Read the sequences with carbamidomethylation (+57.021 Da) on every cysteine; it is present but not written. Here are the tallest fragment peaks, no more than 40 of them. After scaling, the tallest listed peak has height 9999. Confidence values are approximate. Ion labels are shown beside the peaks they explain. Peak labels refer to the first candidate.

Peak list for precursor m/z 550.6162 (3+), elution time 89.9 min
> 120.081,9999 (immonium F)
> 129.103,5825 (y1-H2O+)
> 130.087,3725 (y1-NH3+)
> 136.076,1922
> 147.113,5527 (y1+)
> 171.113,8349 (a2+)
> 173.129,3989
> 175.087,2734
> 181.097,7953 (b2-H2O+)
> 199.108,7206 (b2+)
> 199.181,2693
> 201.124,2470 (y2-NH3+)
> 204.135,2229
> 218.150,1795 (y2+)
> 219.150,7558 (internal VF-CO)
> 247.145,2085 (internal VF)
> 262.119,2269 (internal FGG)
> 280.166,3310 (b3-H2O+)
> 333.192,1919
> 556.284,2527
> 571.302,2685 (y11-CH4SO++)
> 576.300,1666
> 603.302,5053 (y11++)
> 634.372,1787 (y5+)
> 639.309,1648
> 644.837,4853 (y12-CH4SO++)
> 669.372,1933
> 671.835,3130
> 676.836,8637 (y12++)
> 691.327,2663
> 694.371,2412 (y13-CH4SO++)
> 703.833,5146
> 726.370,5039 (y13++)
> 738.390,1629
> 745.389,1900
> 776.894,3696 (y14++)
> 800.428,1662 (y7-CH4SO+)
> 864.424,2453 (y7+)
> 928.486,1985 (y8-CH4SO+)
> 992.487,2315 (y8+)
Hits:
#1 PTVFGGVQDDM(ox)RIAK, 99%
Modifications: oxidation on M11; Chemical formula: C71H116N20O23S; Calculated monoisotopic mass: 1648.8243 Da; Error: +1.5 ppm; Share of listed intensity explained: 75%; Precursor neutral mass: 1648.827 Da

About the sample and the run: The sample was taken from Homo sapiens. The sample: method: Q Exactive, LC-MS/MS. Digestion enzyme: trypsin. Fragmentation was done with HCD.